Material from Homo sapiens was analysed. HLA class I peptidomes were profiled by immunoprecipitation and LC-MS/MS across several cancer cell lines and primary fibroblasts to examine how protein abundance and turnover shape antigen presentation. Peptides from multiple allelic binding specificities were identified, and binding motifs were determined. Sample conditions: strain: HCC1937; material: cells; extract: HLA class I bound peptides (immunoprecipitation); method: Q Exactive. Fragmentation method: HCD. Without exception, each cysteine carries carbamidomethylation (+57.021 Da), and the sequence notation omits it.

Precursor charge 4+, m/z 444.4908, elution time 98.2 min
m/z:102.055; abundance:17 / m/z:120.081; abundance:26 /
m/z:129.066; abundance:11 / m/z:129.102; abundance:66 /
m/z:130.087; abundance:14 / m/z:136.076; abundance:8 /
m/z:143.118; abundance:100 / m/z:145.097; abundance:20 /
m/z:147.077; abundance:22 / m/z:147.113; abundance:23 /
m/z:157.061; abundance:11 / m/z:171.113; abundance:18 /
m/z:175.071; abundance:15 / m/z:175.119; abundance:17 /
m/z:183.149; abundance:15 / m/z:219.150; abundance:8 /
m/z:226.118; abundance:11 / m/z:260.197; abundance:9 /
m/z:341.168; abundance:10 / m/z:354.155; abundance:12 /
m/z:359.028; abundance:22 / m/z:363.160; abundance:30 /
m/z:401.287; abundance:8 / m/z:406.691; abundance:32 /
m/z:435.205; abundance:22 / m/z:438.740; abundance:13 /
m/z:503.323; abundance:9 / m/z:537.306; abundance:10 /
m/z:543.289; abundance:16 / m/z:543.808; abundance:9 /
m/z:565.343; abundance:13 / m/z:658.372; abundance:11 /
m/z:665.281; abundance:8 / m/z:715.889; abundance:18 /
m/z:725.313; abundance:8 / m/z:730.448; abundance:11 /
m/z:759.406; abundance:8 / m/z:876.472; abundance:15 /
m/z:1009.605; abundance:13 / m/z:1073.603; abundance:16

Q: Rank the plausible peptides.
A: GLSSDNKPM[+15.9949]VNLDKLK - 0.99

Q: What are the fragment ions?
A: 147.113 (y1+), 260.197 (y2+), 503.323 (y4+), 730.448 (y6+), 1073.603 (y9+), 537.306 (y9++), 658.372 (y11++), 715.889 (y12++), 759.406 (y13++), 171.113 (b2+), 129.102 (y1-H2O+), 130.087 (y1-NH3+), 1009.605 (y9-CH4SO+), 143.118 (a2+)

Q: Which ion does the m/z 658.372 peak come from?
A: m/z 658.372 is assigned as y11++, that is, the last 11 residues (NKPMVNLDKLK), charge 2+.

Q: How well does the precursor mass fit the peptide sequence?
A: With a calculated m/z of 444.4896, the error comes to +2.6 ppm.